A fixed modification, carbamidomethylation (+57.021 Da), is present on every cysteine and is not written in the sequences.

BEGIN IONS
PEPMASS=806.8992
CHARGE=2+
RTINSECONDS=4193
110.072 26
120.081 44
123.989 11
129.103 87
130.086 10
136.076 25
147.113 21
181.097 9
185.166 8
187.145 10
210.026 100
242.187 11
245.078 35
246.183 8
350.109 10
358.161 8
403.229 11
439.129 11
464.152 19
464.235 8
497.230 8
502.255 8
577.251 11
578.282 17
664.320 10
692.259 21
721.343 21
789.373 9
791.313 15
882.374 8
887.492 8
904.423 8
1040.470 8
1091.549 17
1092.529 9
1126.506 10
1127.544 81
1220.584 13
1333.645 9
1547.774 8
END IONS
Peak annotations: y1+ (147.113), y2+ (246.183), y9+ (1127.544), b2+ (245.078), b3+ (358.161), y1-H2O+ (129.103), y1-NH3+ (130.086), F immonium (120.081), Y immonium (136.076)
Likeliest peptide: DELKPFMDDYLVK
Probability correct: 0.90
Other candidates: n/a
Chemical formula: C74H113N15O23S
Error: -1.0 ppm
Bonds covered: 5 of 12
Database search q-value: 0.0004
Protein: Apolipoprotein A-Ib (apoa1b, A0A0R4IKF0)
Organism: Danio rerio
Observed mass: 1611.784 Da
Order not fixed by the main ion series: D1-E2, P5-L11

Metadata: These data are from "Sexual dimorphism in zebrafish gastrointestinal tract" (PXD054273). The sample analysed here came from Danio rerio. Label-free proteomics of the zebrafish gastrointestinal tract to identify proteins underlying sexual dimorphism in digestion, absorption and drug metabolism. Sample details: material: gastrointestinal tract. Enzymatic digestion was performed using trypsin. Mass spectrometer Q Exactive HF, fragmentation HCD.